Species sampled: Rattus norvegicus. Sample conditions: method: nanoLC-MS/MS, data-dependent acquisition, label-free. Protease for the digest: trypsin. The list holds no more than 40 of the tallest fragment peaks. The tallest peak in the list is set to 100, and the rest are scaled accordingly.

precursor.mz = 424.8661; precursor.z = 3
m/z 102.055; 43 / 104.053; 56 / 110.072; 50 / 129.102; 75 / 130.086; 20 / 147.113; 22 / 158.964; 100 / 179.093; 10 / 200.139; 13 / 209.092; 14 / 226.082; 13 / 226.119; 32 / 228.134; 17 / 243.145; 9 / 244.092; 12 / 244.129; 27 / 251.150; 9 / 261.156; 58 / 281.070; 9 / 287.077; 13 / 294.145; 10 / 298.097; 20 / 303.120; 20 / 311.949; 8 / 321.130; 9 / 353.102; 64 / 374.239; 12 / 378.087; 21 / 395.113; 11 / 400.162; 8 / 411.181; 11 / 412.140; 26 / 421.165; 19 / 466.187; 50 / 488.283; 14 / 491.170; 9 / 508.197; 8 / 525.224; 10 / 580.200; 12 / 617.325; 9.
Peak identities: 147.113 y1 +K; 261.156 y2 +N; 374.239 y3 +I; 488.283 y4 +N; 617.325 y5 +E; 412.140 b3 +NC[Carbamidomethyl]H; 525.224 b4 +L; 129.102 y1-H2O; 130.086 y1-NH3; 243.145 y2-H2O; 244.129 y2-NH3; 395.113 b3-NH3; 508.197 b4-NH3; 411.181 internal C[Carbamidomethyl]HL; 102.055 immonium E; 104.053 immonium M; 110.072 immonium H
Peptide candidates:
1. NC[Carbamidomethyl]HLMENINK | 99%
Precursor error: +1.1 ppm; Cleavages seen: 7 of 9; Measured neutral mass: 1271.576 Da; Order not shown by the fragments: N1-H3